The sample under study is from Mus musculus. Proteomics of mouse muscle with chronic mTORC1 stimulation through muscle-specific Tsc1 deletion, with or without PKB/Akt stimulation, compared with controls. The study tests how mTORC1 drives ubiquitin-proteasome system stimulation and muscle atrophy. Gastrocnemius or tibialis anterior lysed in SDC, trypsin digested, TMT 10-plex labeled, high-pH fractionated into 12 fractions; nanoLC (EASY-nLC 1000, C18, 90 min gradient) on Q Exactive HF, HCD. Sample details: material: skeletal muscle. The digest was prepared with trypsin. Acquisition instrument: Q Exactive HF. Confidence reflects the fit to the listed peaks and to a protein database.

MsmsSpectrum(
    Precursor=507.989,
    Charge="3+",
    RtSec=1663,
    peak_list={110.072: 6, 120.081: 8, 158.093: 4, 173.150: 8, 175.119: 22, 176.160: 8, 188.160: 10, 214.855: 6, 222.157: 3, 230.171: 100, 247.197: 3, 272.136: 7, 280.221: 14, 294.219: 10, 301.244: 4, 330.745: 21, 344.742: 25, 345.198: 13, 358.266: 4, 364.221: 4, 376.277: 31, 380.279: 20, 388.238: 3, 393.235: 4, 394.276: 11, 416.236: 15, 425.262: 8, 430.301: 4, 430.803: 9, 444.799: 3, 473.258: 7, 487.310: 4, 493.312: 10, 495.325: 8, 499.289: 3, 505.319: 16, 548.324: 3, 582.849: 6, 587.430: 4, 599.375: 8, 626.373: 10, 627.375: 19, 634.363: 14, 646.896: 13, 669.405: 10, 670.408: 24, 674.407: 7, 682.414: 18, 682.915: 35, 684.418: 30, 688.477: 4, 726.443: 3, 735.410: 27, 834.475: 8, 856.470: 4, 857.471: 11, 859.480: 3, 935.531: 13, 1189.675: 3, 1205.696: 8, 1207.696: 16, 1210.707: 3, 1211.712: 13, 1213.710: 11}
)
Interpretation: [+229.1629]-K[+229.1629]TVTEEK[+229.1629]
Estimated confidence: confident, 99%
Monoisotopic mass: 1520.9382 Da
Share of listed intensity explained: 36%
Bonds covered: 6 of 6
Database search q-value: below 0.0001
Source protein: Titin (Ttn, A2ASS6)
Protein positions: 10153-10159
Taxon: Mus musculus
Measured neutral mass: 1520.945 Da
Residues whose order the peaks leave open: none
Fragment annotation: 230.171 cleaved tag, 294.219 b1^2, 344.742 b2^2, 358.266 y1-H2O, 376.277 y1, 394.276 b3^2, 444.799 b4^2, 487.310 y2-H2O, 505.319 y2, 587.430 b1, 634.363 y3, 688.477 b2, 735.410 y4, 834.475 y5, 935.531 y6